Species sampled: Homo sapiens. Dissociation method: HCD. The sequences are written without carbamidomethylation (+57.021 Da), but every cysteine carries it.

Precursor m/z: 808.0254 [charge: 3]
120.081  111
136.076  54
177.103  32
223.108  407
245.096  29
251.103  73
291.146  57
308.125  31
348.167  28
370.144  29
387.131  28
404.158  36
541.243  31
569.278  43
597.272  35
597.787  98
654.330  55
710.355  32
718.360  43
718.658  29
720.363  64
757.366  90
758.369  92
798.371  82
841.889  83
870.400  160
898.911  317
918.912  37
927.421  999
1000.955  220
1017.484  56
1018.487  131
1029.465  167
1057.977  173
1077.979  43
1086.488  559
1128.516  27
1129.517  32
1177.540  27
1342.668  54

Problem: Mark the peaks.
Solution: 120.081 -> imm. F; 136.076 -> imm. Y; 223.108 -> a_2; 251.103 -> b_2; 308.125 -> b_3; 404.158 -> b_5-H2O; 569.278 -> y_11++; 597.787 -> y_12++; 654.330 -> y_13++; 718.360 -> y_14++; 798.371 -> y_15++; 841.889 -> y_16++; 870.400 -> y_17++; 898.911 -> y_18++; 918.912 -> y_19-NH3++; 927.421 -> y_19++; 1000.955 -> y_20++; 1029.465 -> y_21++; 1057.977 -> y_22++; 1077.979 -> y_23-NH3++; 1086.488 -> y_23++; 1177.540 -> y_12-NH3

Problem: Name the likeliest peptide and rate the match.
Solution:
1. SYGGGFGGGSCQLGGGRGVSTCSTR - 99%

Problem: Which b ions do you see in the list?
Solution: b2 and b3.

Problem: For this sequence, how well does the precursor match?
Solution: The mass error is -0.3 ppm, as the calculated m/z is 808.0256.

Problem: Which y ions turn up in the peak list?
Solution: y11, y12, y13, y14, y15, y16, y17, y18, y19, y20, y21, y22 and y23.

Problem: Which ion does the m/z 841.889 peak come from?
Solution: m/z: 841.889 | Ion: y_16++ | Description: the last 16 residues (SCQLGGGRGVSTCSTR), charge 2+